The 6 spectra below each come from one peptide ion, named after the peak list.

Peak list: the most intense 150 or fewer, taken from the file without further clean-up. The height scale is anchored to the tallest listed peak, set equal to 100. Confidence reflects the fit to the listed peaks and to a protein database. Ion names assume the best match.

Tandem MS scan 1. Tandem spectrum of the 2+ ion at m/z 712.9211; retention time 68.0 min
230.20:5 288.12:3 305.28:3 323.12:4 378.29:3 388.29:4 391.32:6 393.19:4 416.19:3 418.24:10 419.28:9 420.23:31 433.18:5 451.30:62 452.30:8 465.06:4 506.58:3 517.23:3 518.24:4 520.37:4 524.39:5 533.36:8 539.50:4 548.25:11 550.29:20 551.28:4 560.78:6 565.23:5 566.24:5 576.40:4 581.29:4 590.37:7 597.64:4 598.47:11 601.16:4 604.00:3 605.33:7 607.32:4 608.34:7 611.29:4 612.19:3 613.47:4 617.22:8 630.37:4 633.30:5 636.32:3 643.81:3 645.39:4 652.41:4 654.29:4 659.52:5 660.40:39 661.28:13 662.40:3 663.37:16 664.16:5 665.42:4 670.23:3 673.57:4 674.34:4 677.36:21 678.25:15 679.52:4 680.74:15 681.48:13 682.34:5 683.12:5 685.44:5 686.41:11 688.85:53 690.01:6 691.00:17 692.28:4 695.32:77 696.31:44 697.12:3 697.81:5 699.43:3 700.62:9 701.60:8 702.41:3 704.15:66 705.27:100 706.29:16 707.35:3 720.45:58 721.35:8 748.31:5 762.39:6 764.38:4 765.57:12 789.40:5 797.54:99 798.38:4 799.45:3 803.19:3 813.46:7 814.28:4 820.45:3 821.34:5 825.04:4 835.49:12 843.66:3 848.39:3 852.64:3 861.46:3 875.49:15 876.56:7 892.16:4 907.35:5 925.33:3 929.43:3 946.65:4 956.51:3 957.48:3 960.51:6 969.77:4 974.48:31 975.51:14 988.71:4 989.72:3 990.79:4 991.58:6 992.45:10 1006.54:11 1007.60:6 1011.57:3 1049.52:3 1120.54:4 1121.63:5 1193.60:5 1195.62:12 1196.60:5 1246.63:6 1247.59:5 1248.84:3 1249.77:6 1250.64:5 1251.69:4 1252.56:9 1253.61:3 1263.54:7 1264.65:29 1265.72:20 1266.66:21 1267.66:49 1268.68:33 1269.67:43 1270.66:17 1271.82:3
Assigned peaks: y(1)+ +K[TMTpro] (451.30), y(2)+ +V (550.29), y(3)+ +L (663.37), y(4)+ +G (720.45), y(5)+ +N[Deamidated] (835.49), y(5)++ (418.24), y(7)+ +NG (1006.54), b(4)+ (705.27), b(5)+ +G (762.39), b(7)+ +LV (974.48), y(3)-H2O+ (645.39), b(7)-H2O+ (956.51), b(2)+ or y(2)-NH3+ (533.36), b(6)+ or y(6)-NH3+ (875.49), parent-H2O++ (704.15), y(1)+ 13C (452.30), y(2)+ 13C (551.28), b(4)+ 13C (706.29), y(4)+ 13C (721.35), b(7)+ 13C (975.51), y(7)+ 13C (1007.60)
Candidate: [TMTpro]-NNGN[Deamidated]GLVK[TMTpro]
Probability: 0.99
Theoretical neutral mass: 1423.8280 Da
Share of listed intensity explained: 29%
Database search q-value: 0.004
Order not fixed by the main ion series: N2-G3

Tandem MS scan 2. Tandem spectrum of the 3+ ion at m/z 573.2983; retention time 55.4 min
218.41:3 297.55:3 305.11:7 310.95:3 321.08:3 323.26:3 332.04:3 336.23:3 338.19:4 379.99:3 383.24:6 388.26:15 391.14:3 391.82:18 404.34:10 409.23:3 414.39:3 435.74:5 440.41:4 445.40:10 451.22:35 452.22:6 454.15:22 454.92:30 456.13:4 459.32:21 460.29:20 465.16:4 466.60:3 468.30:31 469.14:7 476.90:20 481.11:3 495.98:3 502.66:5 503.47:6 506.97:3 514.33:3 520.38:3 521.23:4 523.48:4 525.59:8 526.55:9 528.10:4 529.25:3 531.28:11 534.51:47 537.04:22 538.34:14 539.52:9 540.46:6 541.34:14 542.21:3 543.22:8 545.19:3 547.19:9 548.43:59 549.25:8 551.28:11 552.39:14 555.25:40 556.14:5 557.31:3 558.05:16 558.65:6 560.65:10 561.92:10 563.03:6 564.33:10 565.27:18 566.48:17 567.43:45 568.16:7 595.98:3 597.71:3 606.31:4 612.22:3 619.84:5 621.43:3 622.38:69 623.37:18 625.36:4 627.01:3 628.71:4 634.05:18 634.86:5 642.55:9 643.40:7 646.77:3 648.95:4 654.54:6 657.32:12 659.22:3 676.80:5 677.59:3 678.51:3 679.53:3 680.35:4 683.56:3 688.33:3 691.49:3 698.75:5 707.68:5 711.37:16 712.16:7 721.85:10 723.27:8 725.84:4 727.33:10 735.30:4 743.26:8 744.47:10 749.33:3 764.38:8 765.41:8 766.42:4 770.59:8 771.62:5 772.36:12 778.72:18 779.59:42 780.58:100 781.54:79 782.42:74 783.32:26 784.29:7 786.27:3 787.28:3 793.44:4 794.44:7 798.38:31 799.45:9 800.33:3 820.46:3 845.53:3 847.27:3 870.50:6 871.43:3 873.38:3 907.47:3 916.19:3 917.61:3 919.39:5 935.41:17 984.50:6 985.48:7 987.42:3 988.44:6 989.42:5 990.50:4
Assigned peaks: y(1)+ +K[TMTpro] (451.22), y(2)+ +N (565.27), y(3)+ +G (622.38), y(4)++ +C[Carbamidomethyl] (391.82), y(8)++ (657.32), b(1)+ +[TMTpro]-V (404.34), b(2)+ +F (551.28), b(3)+ +C[Carbamidomethyl] (711.37), b(4)+ +S (798.38), b(5)+ +H (935.41), b(5)++ (468.30), b(6)++ +C[Carbamidomethyl] (548.43), b(8)++ +GN (634.05), b(5)-H2O++ (459.32), y(1)+ 13C (452.22), y(3)+ 13C (623.37), b(4)+ 13C (799.45)
Candidate: [TMTpro]-VFC[Carbamidomethyl]SHC[Carbamidomethyl]GNK[TMTpro] as its M+1 isotope
Probability: 0.99
Theoretical neutral mass: 1715.8733 Da
Share of listed intensity explained: 24%
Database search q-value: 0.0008
Order not fixed by the main ion series: none

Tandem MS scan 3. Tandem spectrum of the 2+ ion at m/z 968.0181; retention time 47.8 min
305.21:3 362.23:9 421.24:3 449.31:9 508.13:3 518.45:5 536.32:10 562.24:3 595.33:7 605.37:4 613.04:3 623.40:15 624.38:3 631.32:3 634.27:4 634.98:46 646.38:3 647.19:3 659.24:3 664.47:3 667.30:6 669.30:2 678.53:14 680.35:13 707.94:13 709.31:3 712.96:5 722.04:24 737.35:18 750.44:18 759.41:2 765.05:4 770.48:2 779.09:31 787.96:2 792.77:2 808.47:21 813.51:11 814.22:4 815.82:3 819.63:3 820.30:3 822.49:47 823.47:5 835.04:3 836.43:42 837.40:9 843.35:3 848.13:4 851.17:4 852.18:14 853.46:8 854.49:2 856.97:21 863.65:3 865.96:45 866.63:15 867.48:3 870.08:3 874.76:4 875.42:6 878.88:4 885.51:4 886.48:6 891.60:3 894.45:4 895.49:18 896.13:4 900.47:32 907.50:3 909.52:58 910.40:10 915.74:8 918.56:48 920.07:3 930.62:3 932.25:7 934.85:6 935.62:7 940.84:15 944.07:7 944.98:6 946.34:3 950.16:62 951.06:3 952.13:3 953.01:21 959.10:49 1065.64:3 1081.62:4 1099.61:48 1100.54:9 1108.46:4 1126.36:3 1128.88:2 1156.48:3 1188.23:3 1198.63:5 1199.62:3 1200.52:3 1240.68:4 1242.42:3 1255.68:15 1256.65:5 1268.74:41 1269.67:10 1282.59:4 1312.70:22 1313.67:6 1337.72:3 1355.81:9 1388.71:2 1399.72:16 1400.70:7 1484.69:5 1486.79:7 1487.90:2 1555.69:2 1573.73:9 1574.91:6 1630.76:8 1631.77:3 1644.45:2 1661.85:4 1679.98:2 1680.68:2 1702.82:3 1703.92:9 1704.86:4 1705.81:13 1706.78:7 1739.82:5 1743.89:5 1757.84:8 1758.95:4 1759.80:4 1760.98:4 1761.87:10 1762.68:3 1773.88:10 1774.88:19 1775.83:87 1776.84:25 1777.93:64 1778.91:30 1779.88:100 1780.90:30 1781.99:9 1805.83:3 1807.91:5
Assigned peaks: y(8)+ (667.30), y(9)+ +K[TMTpro] (1099.61), y(10)+ +V (1198.63), y(11)+ +G (1255.68), y(12)+ +G (1312.70), y(13)+ +S (1399.72), y(14)+ +S (1486.79), y(15)+ +S (1573.73), b(1)+ +[TMTpro]-G (362.23), b(2)+ +S (449.31), b(3)+ +S (536.32), b(4)+ +S (623.40), b(5)+ +G (680.35), b(6)+ +G (737.35), b(7)+ +V (836.43), b(8)+ +K[TMTpro] (1268.74), b(8)++ (634.98), b(9)+ +S (1355.81), b(9)++ (678.53), b(10)++ +S (722.04), b(11)++ +G (750.44), b(12)++ +G (779.09), b(13)++ +S (822.49), b(14)++ +S (865.96), b(15)++ +S (909.52), y(7)-H2O+ (562.24), y(9)-H2O+ (1081.62), y(15)-H2O+ (1555.69), b(4)-H2O+ (605.37), b(9)-H2O+ (1337.72), a(2)+ (421.24), a(4)+ (595.33), a(6)+ (709.31), a(7)+ (808.47), parent-H2O++ (959.10), b(4)+ 13C (624.38), b(7)+ 13C (837.40), y(9)+ 13C (1100.54), y(10)+ 13C (1199.62), y(11)+ 13C (1256.65), b(8)+ 13C (1269.67), y(12)+ 13C (1313.67), y(13)+ 13C (1400.70), y(14)+ 13C (1487.90), y(15)+ 13C (1574.91)
Candidate: [TMTpro]-GSSSGGVK[TMTpro]SSGGSSSV
Probability: 0.99
Theoretical neutral mass: 1934.0202 Da
Share of listed intensity explained: 42%
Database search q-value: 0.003
Order not fixed by the main ion series: none

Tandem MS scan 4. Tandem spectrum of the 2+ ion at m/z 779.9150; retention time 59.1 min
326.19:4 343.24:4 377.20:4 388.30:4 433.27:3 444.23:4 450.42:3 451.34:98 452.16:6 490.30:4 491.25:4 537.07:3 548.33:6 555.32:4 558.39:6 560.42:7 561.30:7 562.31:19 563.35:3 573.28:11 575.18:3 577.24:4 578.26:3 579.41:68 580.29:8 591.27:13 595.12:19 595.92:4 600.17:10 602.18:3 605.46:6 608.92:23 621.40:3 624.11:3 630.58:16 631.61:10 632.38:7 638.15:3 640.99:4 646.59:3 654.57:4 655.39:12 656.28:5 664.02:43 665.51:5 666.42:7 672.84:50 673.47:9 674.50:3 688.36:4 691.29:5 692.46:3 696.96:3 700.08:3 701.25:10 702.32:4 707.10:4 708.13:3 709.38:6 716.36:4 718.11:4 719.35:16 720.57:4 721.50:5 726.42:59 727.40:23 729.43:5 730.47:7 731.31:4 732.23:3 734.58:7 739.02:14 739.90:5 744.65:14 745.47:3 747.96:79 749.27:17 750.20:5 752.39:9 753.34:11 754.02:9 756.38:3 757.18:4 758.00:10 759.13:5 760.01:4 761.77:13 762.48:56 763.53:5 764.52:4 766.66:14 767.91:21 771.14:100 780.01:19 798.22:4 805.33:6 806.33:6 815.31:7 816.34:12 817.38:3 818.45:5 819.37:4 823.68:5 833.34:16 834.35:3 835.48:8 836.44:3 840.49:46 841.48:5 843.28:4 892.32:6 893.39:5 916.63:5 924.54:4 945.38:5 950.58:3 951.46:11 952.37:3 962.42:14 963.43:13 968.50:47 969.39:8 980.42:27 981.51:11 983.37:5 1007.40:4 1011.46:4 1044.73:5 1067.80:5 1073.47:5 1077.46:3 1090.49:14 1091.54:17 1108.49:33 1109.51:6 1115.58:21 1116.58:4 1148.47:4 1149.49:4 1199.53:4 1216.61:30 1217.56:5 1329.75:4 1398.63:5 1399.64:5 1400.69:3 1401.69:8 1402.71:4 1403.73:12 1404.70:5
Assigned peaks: y(1)+ +K[TMTpro] (451.34), y(2)+ +Q (579.41), y(3)+ +F (726.42), y(4)+ +N (840.49), y(5)+ +Q (968.50), y(6)+ +M[Oxidation] (1115.58), y(7)+ +T (1216.61), y(7)++ (608.92), y(8)++ +Q (672.84), b(3)+ +TLQ (343.24), b(4)+ +T (444.23), b(5)+ +M[Oxidation] (591.27), b(6)+ +Q (719.35), b(7)+ +N (833.34), b(8)+ +F (980.42), b(9)+ +Q (1108.49), y(1)-H2O+ (433.27), y(2)-H2O+ (561.30), y(2)-NH3+ (562.31), y(3)-NH3+ (709.38), y(5)-NH3+ (951.46), y(8)-H2O++ (664.02), b(3)-NH3+ (326.19), b(5)-H2O+ (573.28), b(6)-H2O+ (701.25), b(7)-H2O+ (815.31), b(7)-NH3+ (816.34), b(8)-H2O+ (962.42), b(9)-H2O+ (1090.49), b(9)-NH3+ (1091.54), parent-H2O++ (771.14), y(1)+ 13C (452.16), y(2)-NH3+ 13C (563.35), y(2)+ 13C (580.29), y(3)+ 13C (727.40), b(7)-NH3+ 13C (817.38), b(7)+ 13C (834.35), y(4)+ 13C (841.48), y(5)-NH3+ 13C (952.37), y(5)+ 13C (969.39), b(8)+ 13C (981.51), b(9)+ 13C (1109.51), y(6)+ 13C (1116.58), y(7)+ 13C (1217.56)
Candidate: TLQTM[Oxidation]QNFQK[TMTpro]
Probability: 0.99
Theoretical neutral mass: 1557.8146 Da
Share of listed intensity explained: 55%
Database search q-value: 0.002
Order not fixed by the main ion series: T1-L2

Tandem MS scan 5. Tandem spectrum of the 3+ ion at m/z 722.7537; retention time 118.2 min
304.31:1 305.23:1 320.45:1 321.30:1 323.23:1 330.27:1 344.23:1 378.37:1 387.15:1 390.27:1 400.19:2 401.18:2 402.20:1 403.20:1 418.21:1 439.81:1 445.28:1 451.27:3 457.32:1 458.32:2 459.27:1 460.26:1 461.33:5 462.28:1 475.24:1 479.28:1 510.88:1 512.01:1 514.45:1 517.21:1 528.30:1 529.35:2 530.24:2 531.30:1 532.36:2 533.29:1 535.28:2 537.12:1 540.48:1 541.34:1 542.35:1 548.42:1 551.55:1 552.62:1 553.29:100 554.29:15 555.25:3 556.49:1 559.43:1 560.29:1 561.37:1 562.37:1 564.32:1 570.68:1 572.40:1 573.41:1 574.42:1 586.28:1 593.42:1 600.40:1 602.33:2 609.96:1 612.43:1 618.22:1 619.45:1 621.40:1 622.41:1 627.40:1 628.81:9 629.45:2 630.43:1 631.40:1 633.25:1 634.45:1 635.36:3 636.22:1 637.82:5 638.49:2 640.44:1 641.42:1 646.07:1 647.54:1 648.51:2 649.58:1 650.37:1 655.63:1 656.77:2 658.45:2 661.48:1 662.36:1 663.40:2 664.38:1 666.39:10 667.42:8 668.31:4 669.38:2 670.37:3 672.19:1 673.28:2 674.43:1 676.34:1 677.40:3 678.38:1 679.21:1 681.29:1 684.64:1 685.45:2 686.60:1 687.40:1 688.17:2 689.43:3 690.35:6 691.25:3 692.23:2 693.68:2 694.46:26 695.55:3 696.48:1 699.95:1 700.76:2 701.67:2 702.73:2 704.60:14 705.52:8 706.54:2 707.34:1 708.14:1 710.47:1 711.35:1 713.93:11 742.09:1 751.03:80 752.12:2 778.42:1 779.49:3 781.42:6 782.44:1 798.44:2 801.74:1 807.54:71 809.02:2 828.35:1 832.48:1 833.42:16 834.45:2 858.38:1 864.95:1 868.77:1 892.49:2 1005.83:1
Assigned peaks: y(5)+ (553.29), y(6)+ +L (666.39), y(7)+ +L (779.49), y(8)+ +L (892.49), b(6)+ (833.42), b(10)++ (602.33), b(11)++ +A (637.82), b(12)++ +L (694.46), b(13)++ +L (751.03), b(14)++ +L (807.54), b(11)-H2O++ (628.81), y(5)+ 13C (554.29), b(6)+ 13C (834.45)
Candidate: [TMTpro]-AVTSGLPGDTALLLPPSPR
Probability: 0.90
Theoretical neutral mass: 2165.2381 Da
Share of listed intensity explained: 60%
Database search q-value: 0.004
Order not fixed by the main ion series: A1-L6, P7-T10, P15-R19

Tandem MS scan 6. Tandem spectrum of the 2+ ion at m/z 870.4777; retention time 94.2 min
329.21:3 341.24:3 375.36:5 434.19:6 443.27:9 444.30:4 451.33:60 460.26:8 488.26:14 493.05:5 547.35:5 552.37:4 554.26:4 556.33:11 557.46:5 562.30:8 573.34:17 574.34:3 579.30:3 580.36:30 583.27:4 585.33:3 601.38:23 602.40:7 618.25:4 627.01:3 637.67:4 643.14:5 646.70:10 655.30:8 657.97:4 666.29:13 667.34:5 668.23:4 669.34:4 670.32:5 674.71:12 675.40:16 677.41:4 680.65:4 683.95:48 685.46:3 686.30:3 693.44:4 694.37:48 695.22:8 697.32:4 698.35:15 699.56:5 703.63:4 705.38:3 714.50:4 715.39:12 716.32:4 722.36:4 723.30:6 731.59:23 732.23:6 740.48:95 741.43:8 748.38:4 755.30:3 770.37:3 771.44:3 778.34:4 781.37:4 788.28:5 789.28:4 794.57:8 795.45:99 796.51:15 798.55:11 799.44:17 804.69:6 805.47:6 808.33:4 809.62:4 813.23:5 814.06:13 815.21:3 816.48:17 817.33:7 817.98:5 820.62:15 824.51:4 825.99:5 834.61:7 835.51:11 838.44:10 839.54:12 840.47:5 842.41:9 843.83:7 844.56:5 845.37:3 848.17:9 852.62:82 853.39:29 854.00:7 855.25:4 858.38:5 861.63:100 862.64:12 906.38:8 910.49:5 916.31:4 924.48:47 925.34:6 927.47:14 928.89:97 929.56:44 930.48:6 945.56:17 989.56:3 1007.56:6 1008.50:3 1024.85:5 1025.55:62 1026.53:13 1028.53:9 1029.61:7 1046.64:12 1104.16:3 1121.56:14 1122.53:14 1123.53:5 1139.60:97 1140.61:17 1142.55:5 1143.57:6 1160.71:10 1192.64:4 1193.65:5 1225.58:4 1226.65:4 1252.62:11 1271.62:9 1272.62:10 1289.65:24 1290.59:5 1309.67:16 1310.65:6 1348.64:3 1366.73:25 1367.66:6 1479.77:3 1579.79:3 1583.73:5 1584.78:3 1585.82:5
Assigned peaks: y(1)+ +K[TMTpro] (451.33), y(2)+ +E (580.36), y(3)+ +N (694.37), y(4)+ +T (795.45), y(5)+ +E (924.48), y(6)+ +T (1025.55), y(7)+ +N (1139.60), y(8)+ +L (1252.62), y(9)+ +G (1309.67), y(9)++ (655.30), y(10)+ +G (1366.73), y(10)++ (683.95), y(11)+ +I (1479.77), y(11)++ (740.48), y(12)++ +F (814.06), b(5)+ (488.26), b(6)+ +L (601.38), b(7)+ +N (715.39), b(8)+ +T (816.48), b(9)+ +E (945.56), b(10)+ +T (1046.64), b(11)+ +N (1160.71), b(12)+ +E (1289.65), y(3)-NH3+ (677.41), y(6)-H2O+ (1007.56), y(7)-H2O+ (1121.56), y(7)-NH3+ (1122.53), y(11)-H2O++ (731.59), b(7)-H2O+ (697.32), b(7)-NH3+ (698.35), b(8)-H2O+ (798.55), b(8)-NH3+ (799.44), b(9)-H2O+ (927.47), b(10)-H2O+ (1028.53), b(11)-H2O+ (1142.55), b(11)-NH3+ (1143.57), b(12)-H2O+ (1271.62), b(12)-NH3+ (1272.62), a(5)+ (460.26), a(6)+ (573.34), parent-H2O++ (861.63), b(6)+ 13C (602.40), y(3)+ 13C (695.22), b(7)+ 13C (716.32), y(4)+ 13C (796.51), b(8)+ 13C (817.33), y(5)+ 13C (925.34), y(6)+ 13C (1026.53), y(7)-NH3+ 13C (1123.53), y(7)+ 13C (1140.61), b(12)+ 13C (1290.59), y(9)+ 13C (1310.65), y(10)+ 13C (1367.66)
Candidate: LFIGGLNTETNEK[TMTpro]
Probability: 0.99
Theoretical neutral mass: 1738.9426 Da
Share of listed intensity explained: 61%
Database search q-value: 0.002
Order not fixed by the main ion series: none

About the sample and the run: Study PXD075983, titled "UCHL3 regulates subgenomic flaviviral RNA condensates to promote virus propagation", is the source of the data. Organism: Homo sapiens. Experimental condition: strain: HEK293; material: streptavidin pulldown of cell lysate; extract: biotinylated proteins (BASU proximity labelling, streptavidin enrichment); mixed conditions: ZIKV sfRNA-BoxB or control RNA motif, Zika virus or mock infection. The protease used was trypsin. MS instrument: Q Exactive HF | fragmentation: CID. Expect fragment mass errors of up to 0.5 m/z.